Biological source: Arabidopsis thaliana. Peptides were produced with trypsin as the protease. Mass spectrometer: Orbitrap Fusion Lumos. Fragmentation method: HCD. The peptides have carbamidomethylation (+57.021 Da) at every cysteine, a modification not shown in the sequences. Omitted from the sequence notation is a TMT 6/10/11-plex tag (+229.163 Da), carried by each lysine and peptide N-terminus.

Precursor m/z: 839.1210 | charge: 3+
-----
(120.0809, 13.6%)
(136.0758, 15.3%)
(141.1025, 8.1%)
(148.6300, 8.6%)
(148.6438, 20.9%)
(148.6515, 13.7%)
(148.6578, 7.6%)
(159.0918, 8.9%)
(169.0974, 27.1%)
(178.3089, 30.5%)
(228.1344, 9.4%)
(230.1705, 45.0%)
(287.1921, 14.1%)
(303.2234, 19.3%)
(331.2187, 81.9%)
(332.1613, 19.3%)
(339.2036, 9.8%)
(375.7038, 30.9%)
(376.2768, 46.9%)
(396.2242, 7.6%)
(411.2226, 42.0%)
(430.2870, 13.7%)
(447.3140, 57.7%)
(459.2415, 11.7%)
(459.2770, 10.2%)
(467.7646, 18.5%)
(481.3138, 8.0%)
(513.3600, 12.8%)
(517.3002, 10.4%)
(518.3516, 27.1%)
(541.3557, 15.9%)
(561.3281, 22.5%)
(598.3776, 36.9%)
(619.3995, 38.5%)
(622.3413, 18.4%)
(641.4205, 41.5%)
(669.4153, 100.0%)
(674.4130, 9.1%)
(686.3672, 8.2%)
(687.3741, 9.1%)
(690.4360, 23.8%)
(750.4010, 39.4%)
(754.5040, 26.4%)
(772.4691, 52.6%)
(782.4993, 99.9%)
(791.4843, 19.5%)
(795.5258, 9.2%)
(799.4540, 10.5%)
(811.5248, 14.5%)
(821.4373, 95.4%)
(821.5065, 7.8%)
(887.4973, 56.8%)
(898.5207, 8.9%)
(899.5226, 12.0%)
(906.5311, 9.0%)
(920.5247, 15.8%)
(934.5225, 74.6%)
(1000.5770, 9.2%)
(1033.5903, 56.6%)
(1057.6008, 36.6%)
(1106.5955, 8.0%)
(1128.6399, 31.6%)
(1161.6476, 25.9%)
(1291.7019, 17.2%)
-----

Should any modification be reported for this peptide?
No.

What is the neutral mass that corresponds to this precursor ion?
With 1.00728 as the proton mass, (m/z − 1.00728) × 3 = 2514.341 Da.

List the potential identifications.
TAGYQALVQFTDAETATAAK
Est. probability: 99%
Alternative assignments: none in contention

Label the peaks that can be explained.
120.0809	F immonium
136.0758	Y immonium
228.1344	int. VQ
230.1705	tag ion
303.2234	a1
331.2187	b1
376.2768	y1
430.2870	y2-NH3
447.3140	y2
459.2770	b3
518.3516	y3
619.3995	y4
622.3413	b4
686.3672	y17+++
690.4360	y5
750.4010	b5
791.4843	y6
821.4373	b6
906.5311	a7
920.5247	y7
934.5225	b7
1033.5903	b8
1106.5955	y9
1161.6476	b9
1291.7019	b10-NH3